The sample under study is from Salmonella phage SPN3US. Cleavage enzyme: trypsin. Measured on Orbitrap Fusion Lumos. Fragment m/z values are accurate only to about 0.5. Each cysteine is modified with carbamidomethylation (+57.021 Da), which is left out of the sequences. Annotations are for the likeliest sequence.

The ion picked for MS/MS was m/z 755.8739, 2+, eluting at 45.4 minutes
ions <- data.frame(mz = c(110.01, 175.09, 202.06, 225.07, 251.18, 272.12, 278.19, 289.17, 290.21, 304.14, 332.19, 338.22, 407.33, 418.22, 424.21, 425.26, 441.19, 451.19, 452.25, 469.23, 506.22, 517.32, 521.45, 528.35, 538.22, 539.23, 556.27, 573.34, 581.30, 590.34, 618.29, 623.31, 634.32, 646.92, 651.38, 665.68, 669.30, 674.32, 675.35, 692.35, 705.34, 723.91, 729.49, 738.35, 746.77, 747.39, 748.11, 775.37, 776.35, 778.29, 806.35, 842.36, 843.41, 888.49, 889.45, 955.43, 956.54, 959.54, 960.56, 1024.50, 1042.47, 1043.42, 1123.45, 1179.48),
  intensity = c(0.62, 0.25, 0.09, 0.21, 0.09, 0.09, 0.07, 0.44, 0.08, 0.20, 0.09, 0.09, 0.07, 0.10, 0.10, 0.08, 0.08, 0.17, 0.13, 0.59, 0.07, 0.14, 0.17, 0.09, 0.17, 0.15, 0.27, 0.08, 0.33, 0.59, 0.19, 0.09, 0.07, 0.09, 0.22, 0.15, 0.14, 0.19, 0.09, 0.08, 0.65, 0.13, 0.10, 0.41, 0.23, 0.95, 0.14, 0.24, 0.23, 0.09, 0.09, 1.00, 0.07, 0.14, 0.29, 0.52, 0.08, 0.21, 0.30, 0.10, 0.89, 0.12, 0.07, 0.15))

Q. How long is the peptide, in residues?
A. A total of 12 residues.

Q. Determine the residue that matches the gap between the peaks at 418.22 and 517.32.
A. A gap of 99.10 fits valine (V), residue mass 99.07.

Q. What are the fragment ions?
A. 110.01 Imm-H, 175.09 y1, 272.12 y2-NH3, 289.17 y2, 304.14 a2, 332.19 b2, 418.22 y3, 441.19 a3, 451.19 b3-H2O, 469.23 b3, 517.32 y4, 538.22 b4-H2O, 556.27 b4, 581.30 y10-H2O++, 590.34 y10++, 618.29 y5, 646.92 y11++, 651.38 b5-H2O, 669.30 b5, 705.34 y6, 746.77 precursor-H2O++, 806.35 b6, 842.36 y7, 843.41 y7 isotope, 955.43 y8, 956.54 y8 isotope, 1024.50 y9-H2O, 1042.47 y9, 1043.42 y9 isotope, 1179.48 y10

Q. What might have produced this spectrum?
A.
#1 W[+31.9898]LHSLHSTVENR	90%

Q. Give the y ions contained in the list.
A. y1, y2, y3, y4, y5, y6, y7, y8, y9, y10 and y11.

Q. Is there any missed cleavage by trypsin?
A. Count: 0.